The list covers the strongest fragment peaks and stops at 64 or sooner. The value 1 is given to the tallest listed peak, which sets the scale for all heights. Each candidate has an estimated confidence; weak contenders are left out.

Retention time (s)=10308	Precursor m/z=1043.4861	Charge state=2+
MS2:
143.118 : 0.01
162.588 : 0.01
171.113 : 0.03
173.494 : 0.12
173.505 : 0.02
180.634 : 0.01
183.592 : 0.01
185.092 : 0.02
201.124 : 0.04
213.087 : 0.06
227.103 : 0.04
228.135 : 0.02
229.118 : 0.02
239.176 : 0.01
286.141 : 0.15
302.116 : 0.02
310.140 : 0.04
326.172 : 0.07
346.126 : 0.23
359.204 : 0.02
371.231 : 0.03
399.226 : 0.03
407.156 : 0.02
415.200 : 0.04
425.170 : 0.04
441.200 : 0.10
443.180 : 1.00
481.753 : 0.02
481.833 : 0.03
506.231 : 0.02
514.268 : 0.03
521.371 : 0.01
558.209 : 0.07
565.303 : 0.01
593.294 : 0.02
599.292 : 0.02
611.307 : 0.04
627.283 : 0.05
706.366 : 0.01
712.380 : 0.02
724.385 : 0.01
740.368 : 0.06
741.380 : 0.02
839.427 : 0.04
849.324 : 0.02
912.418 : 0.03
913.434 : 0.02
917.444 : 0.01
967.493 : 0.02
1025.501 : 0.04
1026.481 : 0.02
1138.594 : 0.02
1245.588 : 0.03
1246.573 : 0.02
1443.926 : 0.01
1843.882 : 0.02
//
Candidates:
- GLDIPEVDWIVQYDPPDD | 99%
Calculated mass: 2084.9579 Da | Explained intensity: 80% | Bonds covered: 11 of 17 | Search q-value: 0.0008 | Species: Homo sapiens | Neutral mass: 2084.958 Da | Specificity: one end was not made by the enzyme | Stretches of unproven order: G1-L2, P5-V7, Q12-Y13, P16-D18
Fragment ions: 143.118 a2 | 171.113 b2 | 185.092 internal DP-CO | 201.124 internal LD-CO | 213.087 internal DP | 227.103 internal PE | 228.135 internal VQ | 229.118 internal LD | 286.141 b3 | 302.116 internal DW | 310.140 internal DPP | 326.172 internal DIP | 346.126 y3 | 371.231 a4 | 399.226 b4 | 407.156 internal QYD | 415.200 internal DWI | 425.170 y4-H2O | 441.200 internal PEVD | 443.180 y4 | 506.231 internal VQYD | 514.268 internal VDWI | 558.209 y5 | 627.283 internal PEVDW | 724.385 b7 | 740.368 internal PEVDWI | 839.427 b8 | 849.324 y7 | 1025.501 b9 | 1138.594 b10

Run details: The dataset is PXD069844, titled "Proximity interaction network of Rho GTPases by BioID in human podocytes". The sample material stems from Homo sapiens. The sample: material: immortalized podocytes, streptavidin pulldown; treatment: BioID bait Cdc42; genotype: wild type. Peptides were generated by digestion with trypsin. Spectra from Orbitrap Fusion.